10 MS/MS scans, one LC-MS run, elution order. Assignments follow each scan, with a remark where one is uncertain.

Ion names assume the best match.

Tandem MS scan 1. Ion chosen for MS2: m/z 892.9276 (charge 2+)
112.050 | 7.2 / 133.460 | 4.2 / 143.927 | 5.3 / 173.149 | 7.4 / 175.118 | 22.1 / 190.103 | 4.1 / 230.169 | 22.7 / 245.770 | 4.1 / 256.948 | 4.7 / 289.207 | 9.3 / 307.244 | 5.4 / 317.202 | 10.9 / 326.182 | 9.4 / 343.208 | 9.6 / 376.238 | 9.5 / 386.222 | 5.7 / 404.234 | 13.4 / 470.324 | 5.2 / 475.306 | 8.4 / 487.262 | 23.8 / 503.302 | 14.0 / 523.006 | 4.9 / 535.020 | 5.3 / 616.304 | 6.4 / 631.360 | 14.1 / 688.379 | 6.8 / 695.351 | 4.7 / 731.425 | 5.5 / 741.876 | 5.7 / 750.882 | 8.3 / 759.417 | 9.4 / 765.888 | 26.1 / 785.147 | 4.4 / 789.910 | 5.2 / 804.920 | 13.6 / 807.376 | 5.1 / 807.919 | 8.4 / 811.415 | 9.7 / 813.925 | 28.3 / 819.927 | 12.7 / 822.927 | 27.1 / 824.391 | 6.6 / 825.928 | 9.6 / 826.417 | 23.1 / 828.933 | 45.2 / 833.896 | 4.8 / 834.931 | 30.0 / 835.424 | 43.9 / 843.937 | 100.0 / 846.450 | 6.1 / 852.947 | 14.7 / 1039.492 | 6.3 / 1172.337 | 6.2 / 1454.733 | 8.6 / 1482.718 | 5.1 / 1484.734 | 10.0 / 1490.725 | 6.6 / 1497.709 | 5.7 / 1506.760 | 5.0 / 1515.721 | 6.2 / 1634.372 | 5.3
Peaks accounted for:
175.118,y1 +R
343.208,y3 +PA
487.262,y5 +GS
616.304,y6 +E
317.202,b1 +[TMT6plex]-S
404.234,b2 +S
503.302,b3 +V
631.360,b4 +Q
688.379,b5 +G
759.417,b6 +A
846.450,b7 +S
326.182,y3-NH3
386.222,b2-H2O
289.207,a1
376.238,a2
475.306,a3
731.425,a6
843.937,p-H3PO4++
230.169,cleaved tag
Hits:
- [TMT6plex]-SSVQGASS[Phospho]REGSPAR (prob. 90%)
- [TMT6plex]-SSVQGAS[Phospho]SREGSPAR (prob. 10%)
Positional isomers that this scan does not fully resolve.
Mods: a TMT 6/10/11-plex tag on the N-terminus and phosphorylation on S8 | Share of listed intensity explained: 40% | From protein: BAG family molecular chaperone regulator 3 (BAG3, O95817)

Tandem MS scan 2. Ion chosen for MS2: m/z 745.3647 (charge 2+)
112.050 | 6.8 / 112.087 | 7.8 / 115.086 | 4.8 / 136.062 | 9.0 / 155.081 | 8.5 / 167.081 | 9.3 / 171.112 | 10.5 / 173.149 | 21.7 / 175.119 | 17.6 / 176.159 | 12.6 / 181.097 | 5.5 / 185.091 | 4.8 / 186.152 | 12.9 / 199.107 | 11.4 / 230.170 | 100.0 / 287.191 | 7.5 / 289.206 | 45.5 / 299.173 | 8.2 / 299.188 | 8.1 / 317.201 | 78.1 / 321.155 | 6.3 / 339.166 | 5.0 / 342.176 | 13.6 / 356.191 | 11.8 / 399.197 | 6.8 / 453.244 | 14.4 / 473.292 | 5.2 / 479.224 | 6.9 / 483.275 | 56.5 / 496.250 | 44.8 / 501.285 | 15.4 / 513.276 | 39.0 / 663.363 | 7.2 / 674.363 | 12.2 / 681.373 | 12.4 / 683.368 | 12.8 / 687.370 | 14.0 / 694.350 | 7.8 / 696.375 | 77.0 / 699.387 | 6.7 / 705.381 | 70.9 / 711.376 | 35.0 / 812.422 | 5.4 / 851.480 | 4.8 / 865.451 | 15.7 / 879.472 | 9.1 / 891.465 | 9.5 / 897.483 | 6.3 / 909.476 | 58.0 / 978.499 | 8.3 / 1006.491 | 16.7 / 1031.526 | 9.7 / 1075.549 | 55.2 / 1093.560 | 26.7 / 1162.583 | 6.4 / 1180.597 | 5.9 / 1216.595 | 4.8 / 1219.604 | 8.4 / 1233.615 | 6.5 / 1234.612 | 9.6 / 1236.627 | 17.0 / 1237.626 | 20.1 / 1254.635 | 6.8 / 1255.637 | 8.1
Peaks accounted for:
175.119,y1 +R
513.276,y5
711.376,y7 +PT
356.191,y7++
812.422,y8 +T
909.476,y9 +P
317.201,b1 +[TMT6plex]-S
342.176,y3-NH3
399.197,y4-NH3
496.250,y5-NH3
694.350,y7-NH3
891.465,y9-H2O
978.499,y10-H3PO4
1075.549,y11-H3PO4
483.275,b3-H3PO4
681.373,b5-H3PO4
879.472,b7-H3PO4
289.206,a1
696.375,p-H3PO4++
155.081,int PG
167.081,int PS-H2O
171.112,int PT-CO
181.097,int PT-H2O
185.091,int PS
199.107,int PT
339.166,int PGPS
112.087,Imm-R-NH3
230.170,cleaved tag
Hits:
- [TMT6plex]-SPS[Phospho]PTPTPGPSR (prob. 95%)
Mods: a TMT 6/10/11-plex tag on the N-terminus and phosphorylation on S3 | Share of listed intensity explained: 63% | From protein: Histone H3-like centromeric protein A (CENPA, P49450)

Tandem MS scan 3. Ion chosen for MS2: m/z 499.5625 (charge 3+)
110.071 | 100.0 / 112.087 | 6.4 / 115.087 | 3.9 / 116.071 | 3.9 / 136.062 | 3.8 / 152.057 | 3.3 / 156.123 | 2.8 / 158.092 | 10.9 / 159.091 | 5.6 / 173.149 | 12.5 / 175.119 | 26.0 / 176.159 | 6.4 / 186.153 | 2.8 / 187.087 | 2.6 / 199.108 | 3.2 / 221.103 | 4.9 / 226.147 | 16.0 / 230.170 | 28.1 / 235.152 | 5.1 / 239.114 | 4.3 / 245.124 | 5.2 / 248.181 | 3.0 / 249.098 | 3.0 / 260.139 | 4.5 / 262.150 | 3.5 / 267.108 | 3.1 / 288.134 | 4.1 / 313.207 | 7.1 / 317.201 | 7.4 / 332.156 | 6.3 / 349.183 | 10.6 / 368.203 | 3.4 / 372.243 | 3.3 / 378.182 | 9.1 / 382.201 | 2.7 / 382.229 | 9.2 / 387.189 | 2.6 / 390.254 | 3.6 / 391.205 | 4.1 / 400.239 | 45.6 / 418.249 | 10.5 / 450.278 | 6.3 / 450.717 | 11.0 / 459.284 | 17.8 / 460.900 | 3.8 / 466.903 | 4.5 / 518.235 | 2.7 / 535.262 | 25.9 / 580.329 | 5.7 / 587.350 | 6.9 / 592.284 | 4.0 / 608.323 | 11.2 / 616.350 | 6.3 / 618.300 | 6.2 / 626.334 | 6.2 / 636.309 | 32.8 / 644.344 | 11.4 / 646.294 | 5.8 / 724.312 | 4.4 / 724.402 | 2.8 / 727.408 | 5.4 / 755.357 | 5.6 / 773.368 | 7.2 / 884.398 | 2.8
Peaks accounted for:
175.119,y1 +R
262.150,y2 +S
349.183,y3 +S
535.262,y4 +W
636.309,y5 +T
773.368,y6 +H
387.189,y6++
317.201,b1 +[TMT6plex]-S
724.312,b4 +T[Phospho]PE
158.092,y1-NH3
245.124,y2-NH3
332.156,y3-NH3
518.235,y4-NH3
618.300,y5-H2O
755.357,y6-H2O
378.182,y6-H2O++
884.398,y7-H2O
400.239,b2-H3PO4
626.334,b4-H3PO4
382.201,b5-H3PO4++
466.903,p-H3PO4+++
221.103,int HT-H2O
239.114,int HT
249.098,int EH-H2O
260.139,int TW-CO
267.108,int EH
288.134,int TW
110.071,Imm-H
112.087,Imm-R-NH3
159.091,Imm-W
230.170,cleaved tag
Hits:
- [TMT6plex]-ST[Phospho]PEHTWSSR (prob. 95%)
Mods: a TMT 6/10/11-plex tag on the N-terminus and phosphorylation on T2 | Share of listed intensity explained: 65% | From protein: Chromodomain-helicase-DNA-binding protein 1 (CHD1, O14646)

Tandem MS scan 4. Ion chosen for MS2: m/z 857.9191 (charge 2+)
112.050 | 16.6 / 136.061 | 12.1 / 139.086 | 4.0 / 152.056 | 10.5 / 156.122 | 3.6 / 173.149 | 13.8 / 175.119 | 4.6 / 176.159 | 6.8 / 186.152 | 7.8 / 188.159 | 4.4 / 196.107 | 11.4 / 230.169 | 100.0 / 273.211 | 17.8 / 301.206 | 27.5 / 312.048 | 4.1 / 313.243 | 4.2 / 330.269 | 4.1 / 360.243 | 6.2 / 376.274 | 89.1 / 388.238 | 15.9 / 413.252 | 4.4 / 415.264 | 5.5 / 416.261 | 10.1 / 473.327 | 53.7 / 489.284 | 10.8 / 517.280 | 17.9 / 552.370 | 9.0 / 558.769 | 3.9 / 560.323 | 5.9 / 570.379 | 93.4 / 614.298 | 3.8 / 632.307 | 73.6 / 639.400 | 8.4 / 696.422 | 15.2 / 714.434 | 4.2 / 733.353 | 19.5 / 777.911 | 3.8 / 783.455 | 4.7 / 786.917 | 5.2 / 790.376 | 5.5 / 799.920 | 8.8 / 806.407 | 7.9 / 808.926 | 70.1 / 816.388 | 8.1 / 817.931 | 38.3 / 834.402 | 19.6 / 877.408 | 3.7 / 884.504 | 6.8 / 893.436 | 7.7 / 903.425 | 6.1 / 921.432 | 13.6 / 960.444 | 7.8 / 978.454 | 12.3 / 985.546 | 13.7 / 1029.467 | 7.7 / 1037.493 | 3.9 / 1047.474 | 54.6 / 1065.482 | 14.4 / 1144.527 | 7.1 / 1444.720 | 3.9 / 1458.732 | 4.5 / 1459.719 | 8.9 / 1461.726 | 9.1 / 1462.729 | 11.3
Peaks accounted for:
376.274,y1 +K[TMT6plex]
473.327,y2 +P
570.379,y3 +P
301.206,b1 +[TMT6plex]-A
388.238,b2 +S
517.280,b3 +E
632.307,b4 +D
733.353,b5 +T
834.402,b6 +T
921.432,b7 +S
978.454,b8 +G
552.370,y3-H2O
639.400,y4-H3PO4
696.422,y5-H3PO4
783.455,y6-H3PO4
884.504,y7-H3PO4
985.546,y8-H3PO4
614.298,b4-H2O
816.388,b6-H2O
903.425,b7-H2O
960.444,b8-H2O
1047.474,b9-H3PO4
1144.527,b10-H3PO4
273.211,a1
360.243,a2
489.284,a3
806.407,a6
893.436,a7
808.926,p-H3PO4++
230.169,cleaved tag
Hits:
- [TMT6plex]-ASEDTTSGS[Phospho]PPK[TMT6plex] (prob. 99%)
Mods: a TMT 6/10/11-plex tag on the N-terminus, phosphorylation on S9 and a TMT 6/10/11-plex tag on K12 | Share of listed intensity explained: 75% | From protein: Apoptosis inhibitor 5 (API5, Q9BZZ5)

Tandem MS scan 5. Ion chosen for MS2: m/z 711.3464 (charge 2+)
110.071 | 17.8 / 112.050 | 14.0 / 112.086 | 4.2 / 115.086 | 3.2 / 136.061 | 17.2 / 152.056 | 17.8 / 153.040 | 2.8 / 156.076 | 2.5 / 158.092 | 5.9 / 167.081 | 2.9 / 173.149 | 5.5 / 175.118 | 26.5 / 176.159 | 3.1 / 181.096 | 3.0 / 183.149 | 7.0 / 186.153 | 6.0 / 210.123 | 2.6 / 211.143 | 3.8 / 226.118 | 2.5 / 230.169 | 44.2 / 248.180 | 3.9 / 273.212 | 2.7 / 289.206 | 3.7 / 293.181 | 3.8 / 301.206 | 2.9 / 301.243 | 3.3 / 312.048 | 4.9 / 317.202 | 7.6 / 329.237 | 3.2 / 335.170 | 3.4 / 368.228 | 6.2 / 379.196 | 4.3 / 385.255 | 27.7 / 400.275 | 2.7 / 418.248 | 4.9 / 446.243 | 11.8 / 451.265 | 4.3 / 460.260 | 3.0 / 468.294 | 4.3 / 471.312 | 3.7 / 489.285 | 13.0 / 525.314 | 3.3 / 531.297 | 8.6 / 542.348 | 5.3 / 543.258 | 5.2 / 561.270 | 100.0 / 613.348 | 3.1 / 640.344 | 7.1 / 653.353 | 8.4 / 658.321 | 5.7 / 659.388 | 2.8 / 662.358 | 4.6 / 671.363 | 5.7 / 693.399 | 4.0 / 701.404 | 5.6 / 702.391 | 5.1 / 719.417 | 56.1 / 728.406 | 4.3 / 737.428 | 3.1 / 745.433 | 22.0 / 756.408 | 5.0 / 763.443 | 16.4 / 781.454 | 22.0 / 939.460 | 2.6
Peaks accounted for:
175.118,y1 +R
385.255,y3 +PI
317.202,b1 +[TMT6plex]-S
446.243,b2 +E
561.270,b3 +D
658.321,b4 +P
158.092,y1-NH3
368.228,y3-NH3
468.294,y4-H3PO4
763.443,y7-H3PO4
543.258,b3-H2O
939.460,b7-H3PO4
289.206,a1
418.248,a2
662.358,p-H3PO4++
112.086,Imm-R-NH3
230.169,cleaved tag
Hits:
- [TMT6plex]-SEDPPTT[Phospho]PIR (prob. 95%)
Mods: a TMT 6/10/11-plex tag on the N-terminus and phosphorylation on T7 | Share of listed intensity explained: 45% | From protein: TP53-binding protein 1 (TP53BP1, Q12888)

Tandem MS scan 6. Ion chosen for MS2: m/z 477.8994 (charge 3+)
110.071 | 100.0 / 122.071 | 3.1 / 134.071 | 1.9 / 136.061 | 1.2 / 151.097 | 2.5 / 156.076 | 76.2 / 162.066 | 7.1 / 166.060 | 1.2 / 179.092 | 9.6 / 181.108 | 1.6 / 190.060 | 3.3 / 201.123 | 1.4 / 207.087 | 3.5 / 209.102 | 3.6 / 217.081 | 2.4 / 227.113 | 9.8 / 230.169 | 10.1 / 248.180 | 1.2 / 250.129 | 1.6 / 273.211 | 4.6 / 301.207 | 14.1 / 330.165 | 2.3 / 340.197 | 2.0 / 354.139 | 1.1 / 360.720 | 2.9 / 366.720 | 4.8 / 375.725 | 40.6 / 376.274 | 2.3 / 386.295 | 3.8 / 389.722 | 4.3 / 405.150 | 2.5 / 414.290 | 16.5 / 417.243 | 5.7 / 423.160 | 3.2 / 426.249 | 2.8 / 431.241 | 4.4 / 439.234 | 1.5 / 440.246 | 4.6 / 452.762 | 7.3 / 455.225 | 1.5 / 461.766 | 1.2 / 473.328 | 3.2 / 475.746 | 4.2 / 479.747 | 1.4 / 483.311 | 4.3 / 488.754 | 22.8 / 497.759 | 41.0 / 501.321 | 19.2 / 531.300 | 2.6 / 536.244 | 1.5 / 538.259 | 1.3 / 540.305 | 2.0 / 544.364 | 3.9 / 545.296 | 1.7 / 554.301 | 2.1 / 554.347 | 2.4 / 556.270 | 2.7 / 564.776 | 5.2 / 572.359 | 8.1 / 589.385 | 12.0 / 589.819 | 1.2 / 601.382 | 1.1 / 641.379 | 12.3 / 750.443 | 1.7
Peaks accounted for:
156.076,y1 +H
227.113,y2 +A
340.197,y3 +L
455.225,y4 +D
556.270,y5 +T
301.207,b1 +[TMT6plex]-A
414.290,b2 +L
501.321,b3 +S
572.359,b4 +A
209.102,y2-H2O
538.259,y5-H2O
483.311,b3-H2O
554.347,b4-H2O
641.379,b5-H3PO4
389.722,b6-H3PO4++
440.246,b7-H3PO4++
497.759,b8-H3PO4++
554.301,b9-H3PO4++
589.819,b10-H3PO4++
273.211,a1
386.295,a2
473.328,a3
544.364,a4
201.123,int LS
217.081,int TD
330.165,int TDL
354.139,int HTD
110.071,Imm-H
230.169,cleaved tag
Hits:
- [TMT6plex]-ALSAS[Phospho]HTDLAH (prob. 98%)
Mods: a TMT 6/10/11-plex tag on the N-terminus and phosphorylation on S5 | Share of listed intensity explained: 68%

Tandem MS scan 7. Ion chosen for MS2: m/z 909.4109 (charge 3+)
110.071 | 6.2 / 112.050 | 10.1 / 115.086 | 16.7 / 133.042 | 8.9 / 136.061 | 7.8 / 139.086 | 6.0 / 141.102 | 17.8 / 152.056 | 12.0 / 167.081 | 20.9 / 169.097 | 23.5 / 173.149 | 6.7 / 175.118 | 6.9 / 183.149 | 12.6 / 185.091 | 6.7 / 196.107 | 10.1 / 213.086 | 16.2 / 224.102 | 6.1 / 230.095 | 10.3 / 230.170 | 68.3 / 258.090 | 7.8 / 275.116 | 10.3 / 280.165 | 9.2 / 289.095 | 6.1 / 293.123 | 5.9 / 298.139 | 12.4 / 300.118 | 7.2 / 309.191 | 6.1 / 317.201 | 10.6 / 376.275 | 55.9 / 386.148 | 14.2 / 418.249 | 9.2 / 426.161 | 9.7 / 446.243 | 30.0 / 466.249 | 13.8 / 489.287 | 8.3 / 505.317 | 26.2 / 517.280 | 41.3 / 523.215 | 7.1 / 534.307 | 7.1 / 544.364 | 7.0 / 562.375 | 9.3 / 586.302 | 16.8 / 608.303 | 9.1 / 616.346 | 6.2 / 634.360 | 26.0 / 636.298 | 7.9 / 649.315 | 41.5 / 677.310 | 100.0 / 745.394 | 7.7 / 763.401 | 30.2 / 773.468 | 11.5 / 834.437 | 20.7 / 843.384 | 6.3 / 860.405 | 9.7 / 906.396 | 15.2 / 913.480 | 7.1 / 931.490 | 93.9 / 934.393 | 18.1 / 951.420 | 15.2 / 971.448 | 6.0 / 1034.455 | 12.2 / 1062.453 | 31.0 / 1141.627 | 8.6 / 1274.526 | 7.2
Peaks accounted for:
376.275,y1 +K[TMT6plex]
505.317,y2 +E
634.360,y3 +E
763.401,y4 +E
834.437,y5 +A
931.490,y6 +P
466.249,y6++
1141.627,y8 +PL
317.201,b1 +[TMT6plex]-S
446.243,b2 +E
517.280,b3 +A
677.310,b4 +C[Carbamidomethyl]
934.393,b6 +PC[Carbamidomethyl]
1062.453,b7 +Q
1274.526,b9 +PD
616.346,y3-H2O
745.394,y4-H2O
913.480,y6-H2O
418.249,a2
489.287,a3
649.315,a4
906.396,a6
1034.455,a7
141.102,int PA-CO
169.097,int PA
185.091,int PD-CO
213.086,int PD
230.095,int C[Carbamidomethyl]P-CO
258.090,int C[Carbamidomethyl]P
289.095,int C[Carbamidomethyl]Q
298.139,int PAE
300.118,int PDS
386.148,int PC[Carbamidomethyl]Q
133.042,Imm-C(cam)
230.170,cleaved tag
Hits:
- [TMT6plex]-SEAC[Carbamidomethyl]PC[Carbamidomethyl]QPDSGS[Phospho]PLPAEEEK[TMT6plex] (prob. 80%)
- [TMT6plex]-SEAC[Carbamidomethyl]PC[Carbamidomethyl]QPDS[Phospho]GSPLPAEEEK[TMT6plex] (prob. 15%)
Positional isomers that this scan does not fully resolve.
From protein: Protein scribble homolog (SCRIB, Q14160)

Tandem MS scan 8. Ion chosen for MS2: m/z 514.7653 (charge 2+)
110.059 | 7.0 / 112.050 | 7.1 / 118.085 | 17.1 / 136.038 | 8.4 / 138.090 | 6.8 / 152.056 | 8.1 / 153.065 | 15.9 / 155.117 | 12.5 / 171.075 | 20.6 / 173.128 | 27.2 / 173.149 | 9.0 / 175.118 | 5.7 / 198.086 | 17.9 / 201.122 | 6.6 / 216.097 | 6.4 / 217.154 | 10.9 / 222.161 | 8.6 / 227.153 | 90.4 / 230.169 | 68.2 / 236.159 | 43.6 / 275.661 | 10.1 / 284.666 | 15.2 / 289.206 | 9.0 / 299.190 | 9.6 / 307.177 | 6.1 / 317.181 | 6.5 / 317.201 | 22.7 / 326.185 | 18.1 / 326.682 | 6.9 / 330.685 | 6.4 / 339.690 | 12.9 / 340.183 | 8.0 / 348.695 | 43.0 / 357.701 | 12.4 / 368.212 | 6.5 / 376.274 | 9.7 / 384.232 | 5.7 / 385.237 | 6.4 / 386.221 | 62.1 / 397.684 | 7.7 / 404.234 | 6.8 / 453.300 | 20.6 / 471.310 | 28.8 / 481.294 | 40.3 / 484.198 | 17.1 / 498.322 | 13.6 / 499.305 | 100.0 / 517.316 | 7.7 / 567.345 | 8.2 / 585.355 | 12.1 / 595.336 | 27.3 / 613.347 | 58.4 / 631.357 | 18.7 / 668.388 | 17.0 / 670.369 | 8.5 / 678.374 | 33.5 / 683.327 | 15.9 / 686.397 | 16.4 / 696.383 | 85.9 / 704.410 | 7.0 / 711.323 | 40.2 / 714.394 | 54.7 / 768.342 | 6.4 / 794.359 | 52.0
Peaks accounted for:
118.085,y1 +V
217.154,y2 +V
317.201,b1 +[TMT6plex]-S
484.198,b2 +S[Phospho]
711.323,b4 +LN
386.221,b2-H3PO4
499.305,b3-H3PO4
613.347,b4-H3PO4
714.394,b5-H3PO4
794.359,b5-H2O
289.206,a1
683.327,a4
230.169,cleaved tag
Hits:
- [TMT6plex]-SS[Phospho]LNTVV (prob. 95%)
Mods: a TMT 6/10/11-plex tag on the N-terminus and phosphorylation on S2 | Share of listed intensity explained: 38% | From protein: Integral membrane protein DGCR2/IDD (DGCR2, P98153)

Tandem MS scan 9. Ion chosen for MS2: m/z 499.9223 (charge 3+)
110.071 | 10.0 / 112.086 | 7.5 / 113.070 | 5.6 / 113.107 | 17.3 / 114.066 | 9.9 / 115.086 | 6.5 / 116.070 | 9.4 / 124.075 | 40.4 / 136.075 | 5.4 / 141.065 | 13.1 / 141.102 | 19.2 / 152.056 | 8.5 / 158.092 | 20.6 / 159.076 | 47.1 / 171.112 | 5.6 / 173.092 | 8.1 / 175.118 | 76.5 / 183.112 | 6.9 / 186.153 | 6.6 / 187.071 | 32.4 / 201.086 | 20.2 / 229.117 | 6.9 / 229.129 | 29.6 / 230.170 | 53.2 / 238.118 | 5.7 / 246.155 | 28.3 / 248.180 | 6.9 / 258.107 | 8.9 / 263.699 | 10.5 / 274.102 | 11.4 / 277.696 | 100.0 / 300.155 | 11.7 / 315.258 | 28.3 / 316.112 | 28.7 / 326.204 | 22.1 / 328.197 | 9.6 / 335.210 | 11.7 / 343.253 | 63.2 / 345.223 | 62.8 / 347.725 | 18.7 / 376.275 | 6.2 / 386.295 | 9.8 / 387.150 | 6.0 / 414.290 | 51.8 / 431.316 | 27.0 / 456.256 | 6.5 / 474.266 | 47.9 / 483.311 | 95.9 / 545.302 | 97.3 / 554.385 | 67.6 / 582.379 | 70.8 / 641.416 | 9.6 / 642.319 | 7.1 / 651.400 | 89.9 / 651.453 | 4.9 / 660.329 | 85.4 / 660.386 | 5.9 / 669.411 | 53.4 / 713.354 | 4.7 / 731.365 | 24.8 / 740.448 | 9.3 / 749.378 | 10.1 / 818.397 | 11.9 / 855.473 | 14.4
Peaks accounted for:
175.118,y1 +R
246.155,y2 +A
345.223,y3 +V
474.266,y4 +E
545.302,y5 +A
660.329,y6 +D
731.365,y7 +A
818.397,y8 +S
343.253,b1 +[TMT6plex]-L
414.290,b2 +A
158.092,y1-NH3
229.129,y2-NH3
328.197,y3-NH3
456.256,y4-H2O
642.319,y6-H2O
713.354,y7-H2O
483.311,b3-H3PO4
582.379,b4-H3PO4
669.411,b5-H3PO4
749.378,b5-H2O
740.448,b6-H3PO4
855.473,b7-H3PO4
315.258,a1
386.295,a2
141.065,int SA-H2O
159.076,int SA
171.112,int VA
173.092,int AE-CO
187.071,int AD
201.086,int AE
229.117,int EV
258.107,int ADA
274.102,int SAD
300.155,int AEV
316.112,int DAE
387.150,int ADAE
112.086,Imm-R-NH3
230.170,cleaved tag
Hits:
- [TMT6plex]-LAS[Phospho]VSADAEVAR (prob. 99%)
Mods: a TMT 6/10/11-plex tag on the N-terminus and phosphorylation on S3 | Share of listed intensity explained: 69% | From protein: Microtubule-associated protein 2 (MAP2, P11137)

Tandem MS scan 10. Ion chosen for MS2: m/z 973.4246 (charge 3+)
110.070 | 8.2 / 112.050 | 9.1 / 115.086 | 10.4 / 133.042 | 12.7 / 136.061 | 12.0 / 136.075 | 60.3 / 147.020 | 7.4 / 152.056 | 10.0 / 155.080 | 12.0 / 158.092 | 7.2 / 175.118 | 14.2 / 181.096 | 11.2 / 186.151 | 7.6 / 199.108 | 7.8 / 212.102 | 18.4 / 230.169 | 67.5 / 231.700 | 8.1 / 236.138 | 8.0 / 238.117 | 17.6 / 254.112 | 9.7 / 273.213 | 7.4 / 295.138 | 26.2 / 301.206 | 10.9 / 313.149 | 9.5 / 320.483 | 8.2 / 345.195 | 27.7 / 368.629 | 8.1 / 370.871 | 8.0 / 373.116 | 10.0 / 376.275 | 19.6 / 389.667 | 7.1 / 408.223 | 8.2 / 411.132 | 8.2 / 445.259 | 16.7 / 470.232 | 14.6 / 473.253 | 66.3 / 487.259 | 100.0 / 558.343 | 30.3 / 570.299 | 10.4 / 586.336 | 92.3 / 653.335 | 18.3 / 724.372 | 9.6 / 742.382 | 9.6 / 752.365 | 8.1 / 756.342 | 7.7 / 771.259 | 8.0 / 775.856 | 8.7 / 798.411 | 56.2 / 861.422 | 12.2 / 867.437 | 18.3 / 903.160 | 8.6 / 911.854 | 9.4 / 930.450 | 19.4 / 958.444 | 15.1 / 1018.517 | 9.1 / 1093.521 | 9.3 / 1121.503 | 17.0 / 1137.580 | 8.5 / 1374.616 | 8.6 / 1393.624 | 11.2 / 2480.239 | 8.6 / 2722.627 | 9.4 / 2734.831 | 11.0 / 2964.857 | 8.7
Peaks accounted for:
175.118,y1 +R
487.259,y5
345.195,b1 +[TMT6plex]-D
473.253,b2 +Q
586.336,b3 +L
798.411,b5 +PD
958.444,b6 +C[Carbamidomethyl]
1121.503,b7 +Y
158.092,y1-NH3
470.232,y5-NH3
570.299,y6-H3PO4
742.382,y8-H3PO4
1018.517,y10-H3PO4
756.342,y15-H3PO4++
445.259,a2
558.343,a3
930.450,a6
155.080,int PG
212.102,int PGG
313.149,int PGGT
373.116,int PDC[Carbamidomethyl]
411.132,int C[Carbamidomethyl]YS
133.042,Imm-C(cam)
136.075,Imm-Y
230.169,cleaved tag
Hits:
- [TMT6plex]-DQLPDC[Carbamidomethyl]YSTT[Phospho]PGGTLYATT[Phospho]PGGTR (prob. 45%)
- [TMT6plex]-DQLPDC[Carbamidomethyl]YSTTPGGT[Phospho]LYATT[Phospho]PGGTR (prob. 35%)
- [TMT6plex]-DQLPDC[Carbamidomethyl]YSTTPGGTLY[Phospho]ATT[Phospho]PGGTR (prob. 10%)
- other (prob. 10%)
Positional isomers that this scan does not fully resolve.
From protein: Eukaryotic translation initiation factor 4E-binding protein 3 (EIF4EBP3, O60516)

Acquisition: The material is from Homo sapiens. Digestion protease: trypsin. Measurements were performed with Q Exactive as the instrument.